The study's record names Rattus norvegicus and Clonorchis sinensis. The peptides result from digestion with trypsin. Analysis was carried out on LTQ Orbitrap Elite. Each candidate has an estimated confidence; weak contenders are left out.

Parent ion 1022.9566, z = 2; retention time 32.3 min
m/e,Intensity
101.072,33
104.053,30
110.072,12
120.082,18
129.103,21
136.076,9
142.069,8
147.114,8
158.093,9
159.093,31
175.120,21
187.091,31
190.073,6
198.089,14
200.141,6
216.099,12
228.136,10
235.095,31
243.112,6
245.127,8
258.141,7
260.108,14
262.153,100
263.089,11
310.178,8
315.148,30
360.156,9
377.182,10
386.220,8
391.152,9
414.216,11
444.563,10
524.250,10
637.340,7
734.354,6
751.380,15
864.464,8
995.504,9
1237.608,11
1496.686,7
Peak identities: y1 +R at 175.120; y2 +S at 262.153; y3 +D at 377.182; y4 +F at 524.250; y5 +L at 637.340; y6 +N at 751.380; y7 +I at 864.464; y8 +M at 995.504; y10 +NQ at 1237.608; y13 +GSD at 1496.686; b2 +MM at 263.089; b3 +Q at 391.152; y1-NH3 at 158.093; y2-NH3 at 245.127; y3-NH3 at 360.156; y6-NH3 at 734.354; a2 at 235.095; int QS-H2O at 198.089; int IN-CO at 200.141; int QS at 216.099; int IN at 228.136; int NQ at 243.112; int MQ at 260.108; immonium Q at 101.072; immonium M at 104.053; immonium F at 120.082
Top candidate: MMQSAGSDNQMINLFDSR 0.99
Mods: none
Elemental formula: C82H133N25O30S3
Monoisotopic mass: 2043.8812 Da
Explained intensity: 68%
Cleavages seen: 12 of 17
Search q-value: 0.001
Neutral mass: 2043.899 Da
Residues whose order the peaks leave open: S4-A5, G6-D8, N9-Q10